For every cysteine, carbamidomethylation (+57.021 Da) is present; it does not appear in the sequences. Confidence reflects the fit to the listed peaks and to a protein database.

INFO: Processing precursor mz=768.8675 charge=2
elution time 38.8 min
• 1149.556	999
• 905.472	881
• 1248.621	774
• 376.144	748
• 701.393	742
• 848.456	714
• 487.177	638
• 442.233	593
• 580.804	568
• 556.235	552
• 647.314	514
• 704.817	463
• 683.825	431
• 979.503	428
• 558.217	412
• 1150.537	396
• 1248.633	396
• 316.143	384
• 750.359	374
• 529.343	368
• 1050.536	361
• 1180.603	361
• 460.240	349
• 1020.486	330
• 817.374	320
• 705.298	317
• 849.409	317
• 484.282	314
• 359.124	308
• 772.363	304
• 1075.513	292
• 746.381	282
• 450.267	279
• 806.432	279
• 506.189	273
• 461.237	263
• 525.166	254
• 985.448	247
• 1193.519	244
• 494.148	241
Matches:
#1 NEDQAMFDQLGLR | 90%
PTMs: none | Calculated monoisotopic mass: 1535.7038 Da | Precursor error: +10.8 ppm | Intensity explained: 27% | Bond coverage: 6 of 12 | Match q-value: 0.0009 | Protein's organism: Chlamydomonas reinhardtii | Stretches of unproven order: N1-E2, D8-R13
Marked peaks: b3 (359.12), b4 (487.18), b5 (558.22), y10-H2O(2+) (580.80), y11(2+) (647.31), y6 (701.39), y7 (848.46), y8 (979.50), y9 (1050.54)

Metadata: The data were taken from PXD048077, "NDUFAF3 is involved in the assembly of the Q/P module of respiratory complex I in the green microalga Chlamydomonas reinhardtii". The analysed material came from Chlamydomonas reinhardtii. Recorded for this sample: material: purified mitochondria; extract: immunoprecipitation eluate. The digesting enzyme was trypsin. Measurements were performed with Q Exactive as the instrument.